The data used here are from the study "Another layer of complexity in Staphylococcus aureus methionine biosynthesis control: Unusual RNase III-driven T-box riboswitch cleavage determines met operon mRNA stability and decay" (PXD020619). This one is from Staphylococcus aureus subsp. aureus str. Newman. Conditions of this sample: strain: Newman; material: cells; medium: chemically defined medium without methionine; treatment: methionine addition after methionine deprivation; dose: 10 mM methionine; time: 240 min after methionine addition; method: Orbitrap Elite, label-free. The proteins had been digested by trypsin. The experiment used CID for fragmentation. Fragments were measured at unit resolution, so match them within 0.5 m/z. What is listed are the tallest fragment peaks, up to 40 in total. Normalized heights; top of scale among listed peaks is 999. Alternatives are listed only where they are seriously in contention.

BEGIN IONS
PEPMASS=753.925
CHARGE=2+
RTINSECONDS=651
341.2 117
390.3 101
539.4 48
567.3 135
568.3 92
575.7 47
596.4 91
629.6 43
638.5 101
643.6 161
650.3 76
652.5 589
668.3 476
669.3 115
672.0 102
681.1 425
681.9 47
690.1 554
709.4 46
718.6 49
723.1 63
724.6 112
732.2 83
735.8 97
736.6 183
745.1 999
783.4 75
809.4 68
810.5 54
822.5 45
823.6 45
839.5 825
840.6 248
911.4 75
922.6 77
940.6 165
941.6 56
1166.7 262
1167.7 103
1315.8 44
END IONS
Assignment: RVQVIKDTPEHGK [0.99]
Chemical formula: C65H111N21O20
Matched intensity: 73%
From protein: Probable malate:quinone oxidoreductase 2 (mqo2, P65424)
Position in protein: 397-409
Species: Staphylococcus aureus
Observed mass: 1505.835 Da
Assignments: 341.2 (y3); 567.3 (y5); 596.4 (b5); 650.3 (y6-H2O); 652.5 (b11++); 668.3 (y6); 669.3 (y6 isotope); 672.0 (b12-H2O++); 681.1 (b12++); 724.6 (b6); 745.1 (parent-H2O++); 783.4 (y7); 822.5 (b7-NH3); 839.5 (b7); 840.6 (b7 isotope); 911.4 (y8); 922.6 (b8-H2O); 940.6 (b8); 941.6 (b8 isotope); 1166.7 (b10); 1167.7 (b10 isotope)